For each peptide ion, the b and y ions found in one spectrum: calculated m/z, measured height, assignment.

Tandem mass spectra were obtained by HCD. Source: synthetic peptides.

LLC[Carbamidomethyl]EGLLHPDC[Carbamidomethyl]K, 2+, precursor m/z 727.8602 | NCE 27
```
m/z: 147.113 abundance: 6.0 id: y1
m/z: 227.175 abundance: 22.0 id: b2
m/z: 307.143 abundance: 64.0 id: y2
m/z: 387.206 abundance: 19.0 id: b3
m/z: 422.170 abundance: 9.0 id: y3
m/z: 516.249 abundance: 6.0 id: b4
m/z: 519.223 abundance: 100.0 id: y4
m/z: 573.270 abundance: 11.0 id: b5
m/z: 614.776 abundance: 94.0 id: y10(2+)
m/z: 656.282 abundance: 36.0 id: y5
m/z: 671.318 abundance: 27.0 id: y11(2+)
m/z: 686.354 abundance: 14.0 id: b6
m/z: 769.366 abundance: 29.0 id: y6
m/z: 799.438 abundance: 10.0 id: b7
m/z: 882.450 abundance: 8.0 id: y7
m/z: 936.497 abundance: 44.0 id: b8
m/z: 939.472 abundance: 45.0 id: y8
m/z: 1068.514 abundance: 34.0 id: y9
m/z: 1148.577 abundance: 25.0 id: b10
m/z: 1228.545 abundance: 65.0 id: y10
m/z: 1308.608 abundance: 3.0 id: b11
m/z: 1341.629 abundance: 3.0 id: y11
```

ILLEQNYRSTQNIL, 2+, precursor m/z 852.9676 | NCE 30
```
m/z: 132.102 abundance: 2.0 id: y1
m/z: 227.175 abundance: 100.0 id: b2
m/z: 245.186 abundance: 7.0 id: y2
m/z: 340.259 abundance: 20.0 id: b3
m/z: 469.302 abundance: 10.0 id: b4
m/z: 487.287 abundance: 2.0 id: y4
m/z: 597.361 abundance: 3.0 id: b5
m/z: 609.828 abundance: 3.0 id: b10(2+)
m/z: 673.857 abundance: 14.0 id: b11(2+)
m/z: 730.878 abundance: 32.0 id: b12(2+)
m/z: 787.420 abundance: 6.0 id: b13(2+)
m/z: 831.468 abundance: 12.0 id: y7
m/z: 994.532 abundance: 10.0 id: y8
m/z: 1030.568 abundance: 11.0 id: b8
m/z: 1108.575 abundance: 22.0 id: y9
m/z: 1117.600 abundance: 4.0 id: b9
m/z: 1218.648 abundance: 11.0 id: b10
m/z: 1236.633 abundance: 25.0 id: y10
m/z: 1346.706 abundance: 14.0 id: b11
m/z: 1365.676 abundance: 25.0 id: y11
m/z: 1460.749 abundance: 20.0 id: b12
m/z: 1478.760 abundance: 23.0 id: y12
m/z: 1591.844 abundance: 2.0 id: y13
```

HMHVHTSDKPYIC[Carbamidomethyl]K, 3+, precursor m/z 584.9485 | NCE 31
```
m/z: 147.113 abundance: 50.0 id: y1
m/z: 269.107 abundance: 91.0 id: b2
m/z: 307.143 abundance: 95.0 id: y2
m/z: 321.650 abundance: 42.0 id: b5(2+)
m/z: 340.675 abundance: 14.0 id: y5(2+)
m/z: 372.174 abundance: 24.0 id: b6(2+)
m/z: 406.166 abundance: 18.0 id: b3
m/z: 420.228 abundance: 10.0 id: y3
m/z: 473.203 abundance: 28.0 id: b8(2+)
m/z: 505.234 abundance: 32.0 id: b4
m/z: 537.251 abundance: 47.0 id: b9(2+)
m/z: 556.276 abundance: 16.0 id: y9(2+)
m/z: 585.777 abundance: 31.0 id: b10(2+)
m/z: 624.806 abundance: 26.0 id: y10(2+)
m/z: 642.293 abundance: 25.0 id: b5
m/z: 667.309 abundance: 20.0 id: b11(2+)
m/z: 674.340 abundance: 24.0 id: y11(2+)
m/z: 680.344 abundance: 100.0 id: y5
m/z: 723.851 abundance: 22.0 id: b12(2+)
m/z: 742.869 abundance: 65.0 id: y12(2+)
m/z: 808.390 abundance: 67.0 id: y13(2+)
m/z: 923.466 abundance: 12.0 id: y7
m/z: 1010.498 abundance: 26.0 id: y8
m/z: 1111.545 abundance: 30.0 id: y9
m/z: 1248.604 abundance: 12.0 id: y10
```

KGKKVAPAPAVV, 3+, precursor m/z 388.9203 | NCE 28
```
m/z: 118.086 abundance: 46.0 id: y1
m/z: 186.124 abundance: 5.0 id: b2
m/z: 217.155 abundance: 5.0 id: y2
m/z: 314.219 abundance: 2.0 id: b3
m/z: 355.240 abundance: 3.0 id: b7(2+)
m/z: 390.758 abundance: 25.0 id: b8(2+)
m/z: 439.285 abundance: 22.0 id: b9(2+)
m/z: 474.803 abundance: 100.0 id: b10(2+)
m/z: 524.337 abundance: 31.0 id: b11(2+)
m/z: 541.382 abundance: 1.0 id: b5
m/z: 612.419 abundance: 4.0 id: b6
m/z: 709.472 abundance: 4.0 id: b7
m/z: 780.509 abundance: 15.0 id: b8
m/z: 851.535 abundance: 3.0 id: y9
m/z: 948.599 abundance: 8.0 id: b10
```

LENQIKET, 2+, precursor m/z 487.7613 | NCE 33
```
m/z: 120.066 abundance: 34.0 id: y1
m/z: 243.134 abundance: 100.0 id: b2
m/z: 357.177 abundance: 15.0 id: b3
m/z: 377.203 abundance: 83.0 id: y3
m/z: 485.235 abundance: 32.0 id: b4
m/z: 490.287 abundance: 32.0 id: y4
m/z: 618.346 abundance: 15.0 id: y5
m/z: 732.389 abundance: 77.0 id: y6
m/z: 861.431 abundance: 36.0 id: y7
```

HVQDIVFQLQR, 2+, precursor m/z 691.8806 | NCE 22
```
m/z: 237.135 abundance: 4.0 id: b2
m/z: 691.389 abundance: 7.0 id: y5
m/z: 692.373 abundance: 100.0 id: b6
m/z: 790.457 abundance: 1.0 id: y6
m/z: 1146.627 abundance: 4.0 id: y9
```

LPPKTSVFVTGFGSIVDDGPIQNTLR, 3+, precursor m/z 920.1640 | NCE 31
```
m/z: 175.119 abundance: 24.4 id: y1
m/z: 211.144 abundance: 26.9 id: b2
m/z: 288.203 abundance: 10.3 id: y2
m/z: 389.251 abundance: 9.0 id: y3
m/z: 421.248 abundance: 12.8 id: y7(2+)
m/z: 485.292 abundance: 3.8 id: b9(2+)
m/z: 503.294 abundance: 23.1 id: y4
m/z: 614.320 abundance: 7.7 id: y11(2+)
m/z: 624.372 abundance: 7.7 id: b6
m/z: 631.352 abundance: 32.1 id: y5
m/z: 709.888 abundance: 5.1 id: b14(2+)
m/z: 723.440 abundance: 5.1 id: b7
m/z: 744.436 abundance: 6.4 id: y6
m/z: 841.489 abundance: 29.5 id: y7
m/z: 870.508 abundance: 12.8 id: b8
m/z: 898.510 abundance: 100.0 id: y8
m/z: 969.577 abundance: 15.4 id: b9
m/z: 1013.537 abundance: 42.3 id: y9
m/z: 1064.570 abundance: 6.4 id: b21(2+)
m/z: 1070.625 abundance: 11.5 id: b10
m/z: 1111.576 abundance: 12.8 id: y21(2+)
m/z: 1127.646 abundance: 15.4 id: b11
m/z: 1128.564 abundance: 82.0 id: y10
m/z: 1227.633 abundance: 71.8 id: y11
m/z: 1331.736 abundance: 5.1 id: b13
m/z: 1340.717 abundance: 11.5 id: y12
m/z: 1418.768 abundance: 6.4 id: b14
m/z: 1427.749 abundance: 6.4 id: y13
m/z: 1484.770 abundance: 9.0 id: y14
```

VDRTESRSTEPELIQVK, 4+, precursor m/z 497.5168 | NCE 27
```
m/z: 147.113 abundance: 2.0 id: y1
m/z: 244.166 abundance: 3.0 id: y4(2+)
m/z: 246.181 abundance: 4.0 id: y2
m/z: 300.708 abundance: 5.0 id: y5(2+)
m/z: 374.240 abundance: 8.0 id: y3
m/z: 387.855 abundance: 4.0 id: b10(3+)
m/z: 413.755 abundance: 16.0 id: y7(2+)
m/z: 420.206 abundance: 1.0 id: b11(3+)
m/z: 487.324 abundance: 26.0 id: y4
m/z: 516.757 abundance: 7.0 id: b9(2+)
m/z: 581.278 abundance: 100.0 id: b10(2+)
m/z: 600.408 abundance: 25.0 id: y5
m/z: 629.805 abundance: 8.0 id: b11(2+)
m/z: 629.997 abundance: 3.0 id: y16(3+)
m/z: 693.883 abundance: 1.0 id: y12(2+)
m/z: 694.326 abundance: 40.0 id: b12(2+)
m/z: 729.451 abundance: 4.0 id: y6
m/z: 750.868 abundance: 7.0 id: b13(2+)
m/z: 826.503 abundance: 2.0 id: y7
```